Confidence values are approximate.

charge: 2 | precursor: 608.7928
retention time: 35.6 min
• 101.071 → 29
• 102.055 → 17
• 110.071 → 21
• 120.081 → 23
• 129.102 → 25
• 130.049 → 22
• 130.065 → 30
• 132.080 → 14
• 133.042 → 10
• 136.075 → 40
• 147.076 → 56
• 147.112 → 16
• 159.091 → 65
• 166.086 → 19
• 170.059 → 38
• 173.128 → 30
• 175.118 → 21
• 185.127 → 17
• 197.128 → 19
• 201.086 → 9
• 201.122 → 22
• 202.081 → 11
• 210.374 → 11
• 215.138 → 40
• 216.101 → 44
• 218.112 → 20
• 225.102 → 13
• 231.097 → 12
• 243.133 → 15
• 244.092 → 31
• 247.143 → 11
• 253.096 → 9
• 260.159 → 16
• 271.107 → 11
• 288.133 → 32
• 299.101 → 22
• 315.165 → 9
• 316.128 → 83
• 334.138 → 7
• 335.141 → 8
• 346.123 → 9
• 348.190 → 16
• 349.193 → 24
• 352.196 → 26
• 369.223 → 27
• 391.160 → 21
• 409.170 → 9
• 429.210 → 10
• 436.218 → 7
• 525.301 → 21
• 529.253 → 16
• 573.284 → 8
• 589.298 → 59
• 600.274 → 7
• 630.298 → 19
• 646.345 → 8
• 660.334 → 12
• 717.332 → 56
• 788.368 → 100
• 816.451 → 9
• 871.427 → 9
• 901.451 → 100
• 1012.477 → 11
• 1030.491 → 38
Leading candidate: WEIASTC[Carbamidomethyl]PPR
Certainty: very high, 99%
Alternative assignments: n/a
PTMs: carbamidomethylation on C7; Formula: C53H81N15O16S; Theoretical neutral mass: 1215.5706 Da; Precursor mass error: +0.3 ppm; Explained intensity: 41%; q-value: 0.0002; Observed mass: 1215.571 Da; Residues the ladder does not order: none
Interpreted peaks:
175.118 → y1 +R
369.223 → y3 +PP
529.253 → y4 +C[Carbamidomethyl]
630.298 → y5 +T
717.332 → y6 +S
788.368 → y7 +A
901.451 → y8 +I
1030.491 → y9 +E
316.128 → b2 +WE
429.210 → b3 +I
352.196 → y3-17
1012.477 → y9-18
288.133 → a2
600.274 → precursor-17^2
102.055 → imm E
133.042 → imm C(cam)
159.091 → imm W

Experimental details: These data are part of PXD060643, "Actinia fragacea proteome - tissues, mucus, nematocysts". Organism: Actinia fragacea. Recorded for this sample: extract: SDT buffer protein extract, trypsin digest. Peptides were produced with trypsin as the protease. Data acquired on Q Exactive HF.